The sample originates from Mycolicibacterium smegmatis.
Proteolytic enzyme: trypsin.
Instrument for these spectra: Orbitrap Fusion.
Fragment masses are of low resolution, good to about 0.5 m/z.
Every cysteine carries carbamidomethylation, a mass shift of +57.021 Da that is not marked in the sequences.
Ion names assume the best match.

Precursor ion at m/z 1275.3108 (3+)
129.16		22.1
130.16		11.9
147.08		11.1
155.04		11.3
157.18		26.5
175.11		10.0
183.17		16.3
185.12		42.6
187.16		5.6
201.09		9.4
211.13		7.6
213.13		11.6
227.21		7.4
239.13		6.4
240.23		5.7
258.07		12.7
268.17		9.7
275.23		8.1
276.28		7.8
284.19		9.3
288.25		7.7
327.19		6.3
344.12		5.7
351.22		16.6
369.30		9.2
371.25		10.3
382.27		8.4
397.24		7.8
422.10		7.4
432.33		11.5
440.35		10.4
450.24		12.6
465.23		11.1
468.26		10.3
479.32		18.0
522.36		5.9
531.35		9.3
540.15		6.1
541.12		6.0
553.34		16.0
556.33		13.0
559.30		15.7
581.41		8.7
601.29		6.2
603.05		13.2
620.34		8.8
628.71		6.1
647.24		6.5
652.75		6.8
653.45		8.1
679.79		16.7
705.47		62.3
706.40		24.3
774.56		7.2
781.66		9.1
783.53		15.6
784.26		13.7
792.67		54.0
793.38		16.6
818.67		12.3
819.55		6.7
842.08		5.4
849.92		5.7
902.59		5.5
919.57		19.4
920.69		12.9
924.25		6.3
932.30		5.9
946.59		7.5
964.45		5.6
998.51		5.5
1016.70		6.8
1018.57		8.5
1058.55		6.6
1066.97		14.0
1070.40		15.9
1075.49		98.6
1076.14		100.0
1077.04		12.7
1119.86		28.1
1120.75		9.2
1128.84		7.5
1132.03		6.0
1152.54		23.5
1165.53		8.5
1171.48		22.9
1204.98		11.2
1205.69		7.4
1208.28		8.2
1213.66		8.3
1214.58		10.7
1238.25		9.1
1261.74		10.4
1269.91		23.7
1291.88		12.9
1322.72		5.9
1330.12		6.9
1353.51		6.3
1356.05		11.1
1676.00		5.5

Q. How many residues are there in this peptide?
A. Residue count: 35.

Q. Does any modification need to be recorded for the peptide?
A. None to report.

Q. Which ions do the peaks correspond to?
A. y1 +K 147.08, y2 +K 275.23, y4 +GF 479.32, y6 +PE 705.47, y8 +TL 919.57, y9 +V 1018.57, y14++ 792.67, y15++ +D 849.92, y19++ 1070.40, y24++ 1356.05, b2 +LA 185.12, b4 +EG 371.25, b5 +P 468.26, b6 +I 581.41, y1-H2O 129.16, y29-H2O+++ 1076.14, b5-H2O 450.24, a2 157.18, a6 553.34, y30+++ or y10 1119.86, y6 isotope 706.40, y8 isotope 920.69

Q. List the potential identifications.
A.
* LAEGPIAESFVEGDRNPPVFDPETHTVTLPEGFKK | 99%

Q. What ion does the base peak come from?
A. The ion y29-H2O+++ accounts for m/z 1076.14: the last 29 residues (AESFVEGDRNPPVFDPETHTVTLPEGFKK), charge 3+ after loss of water.